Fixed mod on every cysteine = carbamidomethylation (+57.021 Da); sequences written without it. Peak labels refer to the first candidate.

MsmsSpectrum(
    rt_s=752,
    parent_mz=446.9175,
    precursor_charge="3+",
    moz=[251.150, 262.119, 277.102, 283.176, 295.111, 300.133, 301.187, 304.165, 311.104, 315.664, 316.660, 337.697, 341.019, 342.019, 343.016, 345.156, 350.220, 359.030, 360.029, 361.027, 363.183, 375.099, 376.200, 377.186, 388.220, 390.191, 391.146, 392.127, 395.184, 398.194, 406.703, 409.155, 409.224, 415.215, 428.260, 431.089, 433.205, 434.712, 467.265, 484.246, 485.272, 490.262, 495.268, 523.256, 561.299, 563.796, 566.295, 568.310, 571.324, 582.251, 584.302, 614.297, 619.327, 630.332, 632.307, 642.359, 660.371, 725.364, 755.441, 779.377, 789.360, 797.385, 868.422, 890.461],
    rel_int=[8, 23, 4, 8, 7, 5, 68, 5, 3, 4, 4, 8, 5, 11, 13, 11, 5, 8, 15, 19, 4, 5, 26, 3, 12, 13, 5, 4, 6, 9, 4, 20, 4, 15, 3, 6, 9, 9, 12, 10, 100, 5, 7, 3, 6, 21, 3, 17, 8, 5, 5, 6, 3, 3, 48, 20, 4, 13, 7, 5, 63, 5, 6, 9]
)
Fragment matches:
376.200 → y9^3+
563.796 → y9^2+
433.205 → y3
890.461 → y7
337.697 → y5^2+
495.268 → y8^2+
561.299 → y4
304.165 → y2
350.220 → b3
409.224 → y10^3+
Putative peptide: LVHVSELKEER
Estimated probability: 90%
Competing matches: n/a
Modified residues: none
Formula: C58H99N17O19
Error: +0.3 ppm
Intensity explained: 13%
Bond coverage: 8 of 10
Measured neutral mass: 1337.731 Da
Residues whose order the peaks leave open: S5-E6, E10-R11

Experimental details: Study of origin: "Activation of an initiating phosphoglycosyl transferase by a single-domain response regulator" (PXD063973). The sample was sourced from Myxococcus xanthus DK 1622. Proteolysis: trypsin. Spectra from Orbitrap Exploris 480, fragmentation method HCD.